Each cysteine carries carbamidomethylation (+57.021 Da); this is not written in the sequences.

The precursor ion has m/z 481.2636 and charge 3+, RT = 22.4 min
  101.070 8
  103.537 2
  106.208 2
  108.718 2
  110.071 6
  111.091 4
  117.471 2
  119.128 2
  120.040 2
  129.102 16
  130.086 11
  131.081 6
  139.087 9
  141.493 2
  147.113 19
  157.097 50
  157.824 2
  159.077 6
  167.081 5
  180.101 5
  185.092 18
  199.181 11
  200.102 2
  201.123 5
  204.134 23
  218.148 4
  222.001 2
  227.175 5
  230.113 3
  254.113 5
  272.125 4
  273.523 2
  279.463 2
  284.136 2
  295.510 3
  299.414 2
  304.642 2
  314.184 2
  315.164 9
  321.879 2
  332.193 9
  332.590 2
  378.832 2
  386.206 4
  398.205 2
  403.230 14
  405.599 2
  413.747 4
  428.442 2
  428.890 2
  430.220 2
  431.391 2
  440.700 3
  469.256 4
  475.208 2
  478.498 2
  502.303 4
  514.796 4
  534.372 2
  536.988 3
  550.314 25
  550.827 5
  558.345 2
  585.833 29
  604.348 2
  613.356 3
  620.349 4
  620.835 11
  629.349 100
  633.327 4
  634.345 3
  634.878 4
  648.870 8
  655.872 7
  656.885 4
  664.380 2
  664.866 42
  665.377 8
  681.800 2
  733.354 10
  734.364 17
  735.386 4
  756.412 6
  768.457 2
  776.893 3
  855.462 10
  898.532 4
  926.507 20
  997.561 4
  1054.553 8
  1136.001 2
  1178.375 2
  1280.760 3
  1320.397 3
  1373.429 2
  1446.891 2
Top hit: (+42.01)-AASAAQRELVAQGK, very strong, 99%
Modifications: acetylation on the N-terminus | Molecular formula: C60H104N20O21 | Calculated monoisotopic mass: 1440.7685 Da | Precursor mass error: +0.3 ppm | Matched intensity: 62% | Bond coverage: 10 of 13 | Source protein: Talin-1 (TLN1, Q9Y490) | Protein positions: 2362-2375 | Species: Homo sapiens | Residues the ladder does not order: Q6-L9
Peak labels:
  147.11 y1
  204.13 y2
  332.19 y3
  403.23 y4
  502.30 y5
  514.80 y9++
  550.31 y10++
  585.83 y11++
  629.35 y12++
  664.87 y13++
  185.09 b2
  272.13 b3
  129.10 y1-H2O
  130.09 y1-NH3
  314.18 y3-H2O
  315.16 y3-NH3
  386.21 y4-NH3
  620.35 y12-H2O++
  620.84 y12-NH3++
  167.08 b2-H2O
  254.11 b3-H2O
  157.10 a2
  131.08 int. AS-CO
  159.08 int. AS
  200.10 int. AQ
  230.11 int. ASA
  101.07 Q immonium

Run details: Biological source: Homo sapiens. Protein cleavage by trypsin. MS/MS fragmentation: HCD.